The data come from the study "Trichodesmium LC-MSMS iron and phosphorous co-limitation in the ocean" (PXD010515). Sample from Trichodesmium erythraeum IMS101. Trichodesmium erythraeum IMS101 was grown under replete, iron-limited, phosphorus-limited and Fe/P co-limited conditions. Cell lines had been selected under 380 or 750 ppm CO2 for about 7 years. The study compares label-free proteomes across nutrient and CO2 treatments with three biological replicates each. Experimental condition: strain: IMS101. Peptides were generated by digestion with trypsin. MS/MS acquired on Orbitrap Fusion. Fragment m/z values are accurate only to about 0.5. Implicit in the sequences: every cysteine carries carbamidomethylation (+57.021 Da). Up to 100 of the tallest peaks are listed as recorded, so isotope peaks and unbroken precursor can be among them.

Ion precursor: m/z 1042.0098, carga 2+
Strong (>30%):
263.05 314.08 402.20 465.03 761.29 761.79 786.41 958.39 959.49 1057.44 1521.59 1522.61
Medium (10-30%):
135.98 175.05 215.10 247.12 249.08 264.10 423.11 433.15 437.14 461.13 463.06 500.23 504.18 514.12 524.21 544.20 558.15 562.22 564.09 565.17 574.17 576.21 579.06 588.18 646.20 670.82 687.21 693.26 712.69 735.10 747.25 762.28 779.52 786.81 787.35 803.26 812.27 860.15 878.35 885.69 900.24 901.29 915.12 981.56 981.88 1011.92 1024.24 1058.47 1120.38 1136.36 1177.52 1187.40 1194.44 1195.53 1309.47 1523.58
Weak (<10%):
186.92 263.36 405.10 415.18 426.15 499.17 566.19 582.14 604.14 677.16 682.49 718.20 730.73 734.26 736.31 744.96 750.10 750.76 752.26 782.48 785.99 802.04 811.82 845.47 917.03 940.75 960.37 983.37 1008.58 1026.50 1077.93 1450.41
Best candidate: VDVFTPDDHVGDVIGDLNR
Posterior probability: 99%
Modified residues: none; Monoisotopic mass: 2082.0018 Da; Intensity explained: 43%; Bond coverage: 14 of 18; Source protein: Elongation factor G 2 (fusA2, Q10W80); Protein positions: 605-623; Measured neutral mass: 2082.005 Da; Residues the ladder does not order: V1-D2, P6-D7, G15-D16, L17-N18
Fragment annotation:
175.05: y1
186.92: a2
215.10: b2
314.08: b3
402.20: y3
433.15: a4
461.13: b4
499.17: y4-H2O
544.20: b5-H2O
562.22: b5
574.17: y5
687.21: y6
761.29: y14 2+
786.41: y7
811.82: y15 2+
901.29: y8
958.39: y9
959.49: y9 M+1
1026.50: b9
1057.44: y10
1058.47: y10 M+1
1177.52: y11-NH3
1194.44: y11
1195.53: y11 M+1
1309.47: y12
1521.59: y14
1522.61: y14 M+1